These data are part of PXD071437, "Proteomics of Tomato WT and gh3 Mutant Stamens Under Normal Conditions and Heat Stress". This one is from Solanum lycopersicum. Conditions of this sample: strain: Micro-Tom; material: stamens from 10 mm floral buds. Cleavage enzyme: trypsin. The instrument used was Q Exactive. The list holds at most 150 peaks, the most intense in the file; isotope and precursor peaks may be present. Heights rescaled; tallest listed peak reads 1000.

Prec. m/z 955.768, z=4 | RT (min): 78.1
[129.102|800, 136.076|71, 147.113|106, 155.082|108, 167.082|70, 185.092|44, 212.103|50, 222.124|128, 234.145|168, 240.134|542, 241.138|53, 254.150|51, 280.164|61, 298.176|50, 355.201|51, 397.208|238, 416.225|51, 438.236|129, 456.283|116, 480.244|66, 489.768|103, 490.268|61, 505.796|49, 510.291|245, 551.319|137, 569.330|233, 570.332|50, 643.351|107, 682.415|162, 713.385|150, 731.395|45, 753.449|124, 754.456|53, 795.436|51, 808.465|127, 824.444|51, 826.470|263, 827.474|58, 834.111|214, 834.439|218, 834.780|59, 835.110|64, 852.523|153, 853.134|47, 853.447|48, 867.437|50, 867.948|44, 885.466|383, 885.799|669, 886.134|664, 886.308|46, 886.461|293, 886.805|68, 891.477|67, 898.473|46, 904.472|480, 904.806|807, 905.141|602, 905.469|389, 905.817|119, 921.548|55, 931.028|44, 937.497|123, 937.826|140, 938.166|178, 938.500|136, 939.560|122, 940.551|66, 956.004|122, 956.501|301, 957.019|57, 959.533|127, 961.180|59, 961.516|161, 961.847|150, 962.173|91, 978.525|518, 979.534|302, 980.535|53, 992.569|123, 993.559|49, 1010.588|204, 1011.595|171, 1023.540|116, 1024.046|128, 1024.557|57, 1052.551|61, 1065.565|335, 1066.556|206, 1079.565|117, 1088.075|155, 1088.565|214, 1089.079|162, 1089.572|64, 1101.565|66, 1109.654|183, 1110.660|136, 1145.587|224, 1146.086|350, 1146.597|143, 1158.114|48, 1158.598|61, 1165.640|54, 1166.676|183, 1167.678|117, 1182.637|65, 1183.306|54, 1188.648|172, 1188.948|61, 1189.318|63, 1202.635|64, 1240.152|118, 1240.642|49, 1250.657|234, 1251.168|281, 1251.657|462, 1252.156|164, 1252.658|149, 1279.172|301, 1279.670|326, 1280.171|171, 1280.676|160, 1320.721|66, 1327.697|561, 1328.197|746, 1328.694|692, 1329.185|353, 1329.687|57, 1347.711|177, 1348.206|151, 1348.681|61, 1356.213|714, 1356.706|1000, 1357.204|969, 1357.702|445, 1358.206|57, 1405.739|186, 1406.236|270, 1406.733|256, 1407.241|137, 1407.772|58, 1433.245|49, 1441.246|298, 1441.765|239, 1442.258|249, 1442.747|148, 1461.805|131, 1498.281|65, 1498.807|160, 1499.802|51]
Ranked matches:
#1 EKPSIGTIIAVGPGPLDEEGNRKPLSVSPGNTVLYSK - 99%
Theoretical neutral mass: 3819.0418 Da | Protein match: 20 kDa chaperonin, chloroplastic (Cpn21, Q9M5A8) | Precursor neutral mass: 3819.043 Da | Order not fixed by the main ion series: E1-P3, S4-T7, P15-L16, E19-R22, P24-V27, P29-G30, N31-V33
Peak labels: y_1-H2O (129.102), imm Y (136.076), y_1 (147.113), internal GP (155.082), internal PS-H2O (167.082), internal PS (185.092), internal GPG (212.103), y_2 (234.145), b_2-H2O (240.134), b_2-H2O iso1 (241.138), internal VGP (254.150), internal PSI-H2O (280.164), internal PSI (298.176), b_3 (355.201), y_3 (397.208), internal PGPLD (480.244), y_9^2 (489.768), y_9^2 iso1 (490.268), b_10^2 (505.796), y_4 (510.291), internal PSIGTI (569.330), internal PSIGTI iso1 (570.332), b_7 (713.385), y_14^2 (731.395), y_15^2 (795.436), b_8-H2O (808.465), y_7 (824.444), b_8 (826.470), b_8 iso1 (827.474), y_23^3 (834.111), y_23^3 iso1 (834.439), y_23^3 iso2 (834.780), y_23^3 iso3 (835.110), y_25^3 (885.466), y_25^3 iso1 (885.799), y_25^3 iso2 (886.134), y_25^3 iso3 (886.461), y_26^3 (904.472), y_26^3 iso1 (904.806), y_26^3 iso2 (905.141), y_26^3 iso3 (905.469), b_9-H2O (921.548), y_27^3 (937.497), y_27^3 iso1 (937.826), y_27^3 iso2 (938.166), y_27^3 iso3 (938.500), b_9 (939.560), y_28^3 (961.180), y_9-NH3 (961.516), y_9 (978.525), y_9 iso1 (979.534), y_9 iso2 (980.535), b_10-H2O (992.569), b_10-NH3 (993.559), b_10 (1010.588), b_10 iso1 (1011.595), y_19^2 (1023.540), y_19^2 iso1 (1024.046), y_19^2 iso2 (1024.557), y_10 (1065.565), y_20-NH3^2 (1079.565), y_20^2 (1088.075), b_11 (1109.654), b_11 iso1 (1110.660), y_21^2 (1145.587), y_21^2 iso1 (1146.086), y_21^2 iso2 (1146.597), b_12 (1166.676), b_12 iso1 (1167.678), y_23^2 (1250.657), y_23^2 iso1 (1251.168), y_24^2 (1279.172), y_24^2 iso1 (1279.670), y_24^2 iso2 (1280.171), y_24^2 iso3 (1280.676), y_25^2 (1327.697), y_25^2 iso1 (1328.197), y_25^2 iso2 (1328.694), y_25^2 iso3 (1329.185), y_13-NH3 (1347.711), y_26^2 (1356.213), y_26^2 iso1 (1356.706), y_26^2 iso2 (1357.204), y_26^2 iso3 (1357.702), y_27^2 (1405.739), y_27^2 iso1 (1406.236), y_27^2 iso2 (1406.733), y_27^2 iso3 (1407.241), y_28^2 (1441.246), y_14 (1461.805), b_30^2 (1498.807)